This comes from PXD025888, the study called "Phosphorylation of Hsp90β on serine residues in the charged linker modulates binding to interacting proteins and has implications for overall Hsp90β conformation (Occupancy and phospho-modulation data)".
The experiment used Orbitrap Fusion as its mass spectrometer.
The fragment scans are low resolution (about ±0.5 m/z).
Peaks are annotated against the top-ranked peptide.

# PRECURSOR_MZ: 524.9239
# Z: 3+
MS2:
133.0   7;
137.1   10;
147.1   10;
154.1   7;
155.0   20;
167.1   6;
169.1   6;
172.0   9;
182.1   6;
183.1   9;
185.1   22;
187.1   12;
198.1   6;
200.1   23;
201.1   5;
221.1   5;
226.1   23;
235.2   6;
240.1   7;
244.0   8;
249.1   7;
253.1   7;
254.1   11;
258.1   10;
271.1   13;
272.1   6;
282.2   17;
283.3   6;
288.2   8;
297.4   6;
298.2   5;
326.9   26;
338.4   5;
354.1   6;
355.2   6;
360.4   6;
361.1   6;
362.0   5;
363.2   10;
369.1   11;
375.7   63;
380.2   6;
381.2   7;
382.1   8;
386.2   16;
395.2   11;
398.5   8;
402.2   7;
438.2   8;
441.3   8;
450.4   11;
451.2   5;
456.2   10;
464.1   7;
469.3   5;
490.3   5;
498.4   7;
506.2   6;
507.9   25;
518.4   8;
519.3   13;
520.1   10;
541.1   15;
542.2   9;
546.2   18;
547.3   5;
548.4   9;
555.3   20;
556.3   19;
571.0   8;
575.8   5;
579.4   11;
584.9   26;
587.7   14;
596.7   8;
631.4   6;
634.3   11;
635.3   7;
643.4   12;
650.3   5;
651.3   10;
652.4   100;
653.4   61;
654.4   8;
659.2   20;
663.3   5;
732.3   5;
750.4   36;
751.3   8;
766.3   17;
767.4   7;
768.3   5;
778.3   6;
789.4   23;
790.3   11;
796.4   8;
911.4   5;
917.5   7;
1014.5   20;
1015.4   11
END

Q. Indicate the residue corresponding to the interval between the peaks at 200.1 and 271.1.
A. The gap amounts to 71.0; the matching residue is alanine (A) at residue mass 71.0.

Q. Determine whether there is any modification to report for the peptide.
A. Yes, it bears carbamidomethylation on C5 and a heavy SILAC label on R14.

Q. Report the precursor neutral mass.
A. 1571.750 Da, found by subtracting 1.00728 from the m/z and multiplying the difference by 3.

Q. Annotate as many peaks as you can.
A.
- 167.1: y(1)-H2O
- 172.0: a(2)
- 182.1: b(2)-H2O
- 183.1: b(2)-NH3
- 185.1: y(1)
- 200.1: b(2)
- 253.1: b(3)-H2O
- 254.1: b(3)-NH3
- 271.1: b(3)
- 298.2: y(2)
- 369.1: y(3)
- 381.2: b(4)-H2O
- 395.2: y(7)(2+)
- 450.4: y(8)-H2O(2+)
- 507.9: y(9)(2+)
- 555.3: y(5)
- 587.7: y(10)(2+)
- 652.4: y(6)
- 766.3: b(7)-H2O
- 767.4: b(7)-H2O isotope
- 789.4: y(7)
- 790.3: y(7) isotope
- 917.5: y(8)
- 1014.5: y(9)
- 1015.4: y(9) isotope

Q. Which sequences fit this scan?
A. QAAQC(cam)PQHPGEALR(+10) 99%

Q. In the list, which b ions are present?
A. b2 and b3.

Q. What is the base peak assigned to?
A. It is y(6) at m/z 652.4: the last 6 residues (PGEALR), charge 1+.

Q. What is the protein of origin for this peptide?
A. E3 ubiquitin-protein ligase TRIM56 (TRIM56, Q9BRZ2), residues 165 to 178.